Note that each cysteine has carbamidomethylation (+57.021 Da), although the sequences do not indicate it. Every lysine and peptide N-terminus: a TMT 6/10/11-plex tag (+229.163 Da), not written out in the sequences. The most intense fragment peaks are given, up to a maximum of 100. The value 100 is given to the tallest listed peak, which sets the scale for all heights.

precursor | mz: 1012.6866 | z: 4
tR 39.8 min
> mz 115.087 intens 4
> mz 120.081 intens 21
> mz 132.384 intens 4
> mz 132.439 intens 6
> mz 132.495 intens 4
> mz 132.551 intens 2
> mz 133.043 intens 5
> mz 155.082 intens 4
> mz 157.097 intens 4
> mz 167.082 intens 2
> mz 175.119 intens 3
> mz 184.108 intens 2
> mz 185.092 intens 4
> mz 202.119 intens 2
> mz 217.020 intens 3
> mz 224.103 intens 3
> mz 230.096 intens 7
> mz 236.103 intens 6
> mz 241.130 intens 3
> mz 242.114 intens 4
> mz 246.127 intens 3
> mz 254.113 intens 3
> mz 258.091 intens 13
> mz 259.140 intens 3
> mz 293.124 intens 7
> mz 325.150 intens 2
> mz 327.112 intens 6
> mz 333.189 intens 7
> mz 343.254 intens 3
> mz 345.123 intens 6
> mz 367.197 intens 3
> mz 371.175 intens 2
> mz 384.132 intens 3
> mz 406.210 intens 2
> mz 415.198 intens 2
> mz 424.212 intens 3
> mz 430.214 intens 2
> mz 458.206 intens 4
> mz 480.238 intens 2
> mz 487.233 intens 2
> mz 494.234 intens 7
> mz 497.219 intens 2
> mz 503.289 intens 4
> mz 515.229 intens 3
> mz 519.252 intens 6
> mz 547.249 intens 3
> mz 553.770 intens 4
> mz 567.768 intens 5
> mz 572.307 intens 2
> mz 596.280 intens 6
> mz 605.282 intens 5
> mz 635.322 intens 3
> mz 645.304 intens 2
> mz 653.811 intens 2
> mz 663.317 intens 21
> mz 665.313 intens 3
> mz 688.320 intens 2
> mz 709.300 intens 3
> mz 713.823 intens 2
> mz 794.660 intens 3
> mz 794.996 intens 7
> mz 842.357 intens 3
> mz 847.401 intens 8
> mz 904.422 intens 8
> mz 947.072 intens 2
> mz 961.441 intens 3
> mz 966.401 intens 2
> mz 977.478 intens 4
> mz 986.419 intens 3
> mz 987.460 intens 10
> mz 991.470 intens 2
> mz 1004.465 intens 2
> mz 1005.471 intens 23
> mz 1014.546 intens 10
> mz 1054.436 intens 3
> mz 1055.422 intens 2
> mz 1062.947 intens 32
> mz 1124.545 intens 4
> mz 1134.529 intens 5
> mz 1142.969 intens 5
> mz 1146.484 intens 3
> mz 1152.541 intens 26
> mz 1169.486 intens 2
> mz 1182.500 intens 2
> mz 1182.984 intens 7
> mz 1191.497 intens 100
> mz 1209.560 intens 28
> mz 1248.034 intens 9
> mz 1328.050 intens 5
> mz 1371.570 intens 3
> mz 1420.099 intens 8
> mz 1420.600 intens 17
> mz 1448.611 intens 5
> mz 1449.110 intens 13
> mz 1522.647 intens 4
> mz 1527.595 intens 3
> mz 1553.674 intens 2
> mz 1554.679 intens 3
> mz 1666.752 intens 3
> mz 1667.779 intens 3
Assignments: [(175.119, "y1 +R"), (333.189, "y3 +GT"), (519.252, "y5 +GE"), (1527.595, "y14"), (842.357, "y15++ +R"), (1062.947, "y20++"), (1142.969, "y21++ +C"), (1191.497, "y22++ +P"), (794.660, "y22+++"), (1248.034, "y23++ +L"), (1328.050, "y24++ +C"), (1371.570, "y25++ +S"), (1420.099, "y26++ +P"), (947.072, "y26+++"), (1448.611, "y27++ +G"), (1182.500, "y33+++"), (343.254, "b1 +L"), (503.289, "b2 +C"), (663.317, "b3 +C"), (847.401, "b5 +PS"), (904.422, "b6 +G"), (1005.471, "b7 +T"), (1152.541, "b8 +F"), (1209.560, "b9 +G"), (1553.674, "b12 +PSC"), (1666.752, "b13 +L"), (259.140, "y2-NH3"), (1054.436, "y20-NH3++"), (1182.984, "y22-NH3++"), (645.304, "b3-H2O"), (987.460, "b7-H2O"), (1134.529, "b8-H2O"), (635.322, "a3"), (977.478, "a7"), (1124.545, "a8"), (155.082, "int. GP"), (157.097, "int. PS-CO"), (167.082, "int. PS-H2O"), (185.092, "int. PS"), (224.103, "int. PSG-H2O"), (230.096, "int. CP-CO"), (242.114, "int. PSG"), (258.091, "int. CP"), (327.112, "int. CPS-H2O"), (345.123, "int. CPS"), (371.175, "int. CLP"), (458.206, "int. PSCL"), (547.249, "int. PSGTFG"), (120.081, "imm(F)"), (133.043, "imm(C(cam))"), (794.996, "y22+++ 13C"), (1420.600, "y26++ 13C"), (1449.110, "y27++ 13C"), (1554.679, "b12 13C")]
Call: LCCPSGTFGPSCLPCPGGTERPCGGYGQCEGEGTR - 99%
Mods: only the fixed ones; Molecular formula: C161[13C]4H256N49[15N]O57S6; Calculated monoisotopic mass: 4046.7099 Da; Precursor mass error: +1.8 ppm; Protein: Protein disulfide isomerase Creld1 (Creld1, Q4V7F2); Observed mass: 4046.717 Da; Residues whose order the peaks leave open: P4-S5, P16-E20, P22-E30, G31-E32, G33-T34

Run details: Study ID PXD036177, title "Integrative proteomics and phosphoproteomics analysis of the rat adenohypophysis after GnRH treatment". Sample origin: Rattus norvegicus. The sample: material: adenohypophysis; multiplexed conditions: negative control and GnRH (gonadorelin) treated. Cleavage enzyme: trypsin. The fragmentation method was HCD, and the measurements were made on Q Exactive HF.